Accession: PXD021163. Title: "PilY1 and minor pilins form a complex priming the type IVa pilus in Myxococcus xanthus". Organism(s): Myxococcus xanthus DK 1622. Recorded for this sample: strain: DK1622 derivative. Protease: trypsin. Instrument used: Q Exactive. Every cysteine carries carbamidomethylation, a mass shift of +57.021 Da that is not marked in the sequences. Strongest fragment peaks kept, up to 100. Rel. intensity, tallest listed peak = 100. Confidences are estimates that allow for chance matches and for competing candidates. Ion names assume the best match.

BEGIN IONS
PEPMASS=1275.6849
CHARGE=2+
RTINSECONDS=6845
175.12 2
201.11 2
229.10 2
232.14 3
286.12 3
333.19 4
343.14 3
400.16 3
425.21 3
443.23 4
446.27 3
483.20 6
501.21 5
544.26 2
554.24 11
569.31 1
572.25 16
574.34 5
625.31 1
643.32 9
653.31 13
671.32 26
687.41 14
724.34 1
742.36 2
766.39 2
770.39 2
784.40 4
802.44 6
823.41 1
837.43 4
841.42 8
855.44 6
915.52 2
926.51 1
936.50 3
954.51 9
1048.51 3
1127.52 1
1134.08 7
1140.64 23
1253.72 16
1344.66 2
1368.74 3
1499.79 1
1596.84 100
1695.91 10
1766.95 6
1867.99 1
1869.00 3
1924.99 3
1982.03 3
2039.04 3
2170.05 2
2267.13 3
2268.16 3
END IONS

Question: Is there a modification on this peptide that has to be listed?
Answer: Modifications to report: none.

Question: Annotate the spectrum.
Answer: 175.12 -> y1 | 232.14 -> y2 | 333.19 -> y3 | 446.27 -> y4 | 574.34 -> y6 | 687.41 -> y7 | 802.44 -> y8 | 915.52 -> y9 | 1140.64 -> y11 | 1253.72 -> y12 | 1368.74 -> y13 | 1499.79 -> y14 | 1596.84 -> y15 | 1695.91 -> y16 | 1766.95 -> y17 | 1867.99 -> y18 | 1982.03 -> y20 | 2039.04 -> y21 | 2267.13 -> y23 | 1134.08 -> y23^2 | 569.31 -> b6 | 784.40 -> b9 | 855.44 -> b10 | 954.51 -> b11 | 766.39 -> b9-18 | 837.43 -> b10-18 | 936.50 -> b11-18 | 926.51 -> a11 | 201.11 -> int. PM-28 | 229.10 -> int. PM | 286.12 -> int. PMG | 343.14 -> int. PMGG | 400.16 -> int. PMGGG | 501.21 -> int. PMGGGT

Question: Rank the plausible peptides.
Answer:
* VAIPMGGGTAVPMDLPQIDLGALTGR | good, 90%

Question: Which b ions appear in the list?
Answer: b6, b9, b10 and b11.

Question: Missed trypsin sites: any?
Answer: No, none.

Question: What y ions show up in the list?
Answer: y1, y2, y3, y4, y6, y7, y8, y9, y11, y12, y13, y14, y15, y16, y17, y18, y20, y21 and y23.